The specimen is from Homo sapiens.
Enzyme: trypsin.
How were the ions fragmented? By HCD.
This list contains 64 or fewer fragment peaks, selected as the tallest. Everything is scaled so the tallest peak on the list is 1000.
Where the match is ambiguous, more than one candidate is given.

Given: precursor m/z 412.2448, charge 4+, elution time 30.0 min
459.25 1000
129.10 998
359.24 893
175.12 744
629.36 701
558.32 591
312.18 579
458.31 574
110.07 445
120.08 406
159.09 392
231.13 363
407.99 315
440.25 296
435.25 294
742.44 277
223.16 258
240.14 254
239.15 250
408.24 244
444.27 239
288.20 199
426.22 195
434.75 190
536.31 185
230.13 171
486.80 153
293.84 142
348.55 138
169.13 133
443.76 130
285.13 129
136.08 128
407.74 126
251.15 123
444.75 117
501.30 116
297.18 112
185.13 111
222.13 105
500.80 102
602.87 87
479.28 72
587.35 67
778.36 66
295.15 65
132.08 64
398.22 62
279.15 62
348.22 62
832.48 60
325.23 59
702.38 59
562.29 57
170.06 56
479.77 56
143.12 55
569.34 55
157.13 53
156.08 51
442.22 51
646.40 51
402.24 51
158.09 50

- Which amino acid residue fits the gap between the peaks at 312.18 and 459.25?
  The gap comes to 147.07. The residue that fits is phenylalanine (F), residue mass 147.07.

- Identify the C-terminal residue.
  R = arginine.

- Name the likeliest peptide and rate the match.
  QKWPVKHIAVFHR (prob. 0.99)

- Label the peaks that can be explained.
  110.07	imm. H
120.08	imm. F
157.13	int IA-CO
158.09	y1-NH3
159.09	imm. W
175.12	y1
185.13	int IA
222.13	b3(2+)
223.16	int HI-CO
230.13	y3(2+)
239.15	b2-H2O
240.14	b2-NH3
251.15	int HI
285.13	int FH
293.84	y7(3+)
295.15	y2-NH3
312.18	y2
325.23	int PVK
407.74	parent-H2O(4+)
407.99	parent-NH3(4+)
408.24	parent-NH3(4+)+i
426.22	b3-NH3
440.25	y7(2+)
442.22	y3-NH3
443.76	b7-H2O(2+)
459.25	y3
500.80	b8-NH3(2+)
501.30	b8-NH3(2+)+i
536.31	b9-NH3(2+)
558.32	y4
629.36	y5
646.40	int PVKHIA
742.44	y6

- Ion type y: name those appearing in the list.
  y1, y2, y3, y4, y5, y6 and y7.

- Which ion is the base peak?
  m/z 459.25 represents y3, namely the last 3 residues (FHR), charge 1+.

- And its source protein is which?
  Molybdopterin synthase catalytic subunit (MOCS2, O96007), residues 112 to 124.

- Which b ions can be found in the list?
  b3.